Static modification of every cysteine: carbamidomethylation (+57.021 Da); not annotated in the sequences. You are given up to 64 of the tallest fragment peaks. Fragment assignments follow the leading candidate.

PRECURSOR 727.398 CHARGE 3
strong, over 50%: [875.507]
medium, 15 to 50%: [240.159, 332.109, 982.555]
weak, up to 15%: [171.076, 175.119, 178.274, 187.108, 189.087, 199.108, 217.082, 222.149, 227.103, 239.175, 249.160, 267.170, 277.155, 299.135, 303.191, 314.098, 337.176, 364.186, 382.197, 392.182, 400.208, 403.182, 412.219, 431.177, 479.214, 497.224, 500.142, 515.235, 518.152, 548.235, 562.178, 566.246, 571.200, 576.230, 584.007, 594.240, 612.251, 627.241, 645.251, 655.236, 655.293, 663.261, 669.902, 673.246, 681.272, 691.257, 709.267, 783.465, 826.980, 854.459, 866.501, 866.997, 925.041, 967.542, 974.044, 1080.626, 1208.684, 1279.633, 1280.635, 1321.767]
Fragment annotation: y14++ at 875.507, b3+ at 332.109, y16++ at 982.555, b2+ at 217.082, y15++ at 925.041, a2+ at 189.087, y14-NH3++ at 866.997, y13++ at 826.980, a4+ at 403.182, y1+ at 175.119, y14-H2O++ at 866.501, y10++ at 669.902, b3-H2O+ at 314.098, y10-NH3+ at 1321.767, b4+ at 431.177, PSNI internal at 412.219, y16-NH3++ at 974.044, y12++ at 783.465, PSN internal at 299.135, y7-NH3+ at 967.542, y9-NH3+ at 1208.684, y8-NH3+ at 1080.626, y6-NH3+ at 854.459
Possible sequences:
1. SEDVPSNILQLLQQK(ac)NRR (low)

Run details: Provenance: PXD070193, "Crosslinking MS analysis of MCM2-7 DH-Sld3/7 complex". Organism: Saccharomyces cerevisiae. Recorded for this sample: run type: fraction series; material: purified MCM2-7 double hexamer-Sld3/Sld7 protein complex; treatment: BS3 crosslinking; dose: 5 mM BS3; extract: tryptic peptides, size exclusion enriched crosslinked peptides; fraction: SEC fraction 9. The digestion used trypsin. The instrument in this experiment was Orbitrap Fusion Lumos.